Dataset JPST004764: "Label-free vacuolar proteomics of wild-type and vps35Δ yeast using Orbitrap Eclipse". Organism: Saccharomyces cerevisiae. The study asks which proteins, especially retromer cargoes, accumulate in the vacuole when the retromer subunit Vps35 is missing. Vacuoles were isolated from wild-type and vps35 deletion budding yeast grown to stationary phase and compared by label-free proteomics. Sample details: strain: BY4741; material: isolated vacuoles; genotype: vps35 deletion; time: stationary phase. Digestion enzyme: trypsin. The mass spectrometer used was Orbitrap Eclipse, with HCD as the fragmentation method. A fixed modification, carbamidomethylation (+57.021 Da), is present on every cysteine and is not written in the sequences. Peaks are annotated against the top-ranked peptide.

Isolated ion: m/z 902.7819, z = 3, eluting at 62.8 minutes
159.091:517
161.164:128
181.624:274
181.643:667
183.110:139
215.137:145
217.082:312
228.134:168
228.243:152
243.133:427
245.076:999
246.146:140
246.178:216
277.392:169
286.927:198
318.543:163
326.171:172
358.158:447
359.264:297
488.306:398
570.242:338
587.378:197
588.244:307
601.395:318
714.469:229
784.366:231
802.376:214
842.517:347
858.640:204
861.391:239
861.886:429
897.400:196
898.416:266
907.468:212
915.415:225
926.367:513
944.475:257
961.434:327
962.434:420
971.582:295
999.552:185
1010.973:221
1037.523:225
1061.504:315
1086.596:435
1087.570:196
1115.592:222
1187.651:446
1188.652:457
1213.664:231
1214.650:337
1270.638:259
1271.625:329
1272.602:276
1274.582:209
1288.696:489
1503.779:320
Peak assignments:
* 246.178 = y(2) +VK
* 359.264 = y(3) +L
* 488.306 = y(4) +E
* 601.395 = y(5) +L
* 714.469 = y(6) +L
* 842.517 = y(7) +Q
* 971.582 = y(8) +E
* 1086.596 = y(9) +D
* 1187.651 = y(10) +T
* 1288.696 = y(11) +T
* 1503.779 = y(13) +NT
* 245.076 = b(2) +DE
* 358.158 = b(3) +I
* 588.244 = b(5) +ET
* 802.376 = b(7) +LT
* 944.475 = y(16)-NH3++
* 570.242 = b(5)-H2O
* 784.366 = b(7)-H2O
* 217.082 = a(2)
* 215.137 = int TL
* 243.133 = int EI
* 159.091 = imm W
* 1188.652 = y(10) isotope
Best match: DEIETLTWNTNTTTDEQLLELVK
Confidence: 99%
Calculated mass: 2705.3283 Da | Error: -1.6 ppm | Share of listed intensity explained: 50% | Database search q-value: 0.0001 | Source protein: Enoyl-[acyl-carrier-protein] reductase, mitochondrial (ETR1, P38071) | Residues: 342-364 | Organism: Saccharomyces cerevisiae | Measured neutral mass: 2705.324 Da | Residues whose order the peaks leave open: D1-E2, E4-T5, L6-T7, W8-T10, N11-T12, V22-K23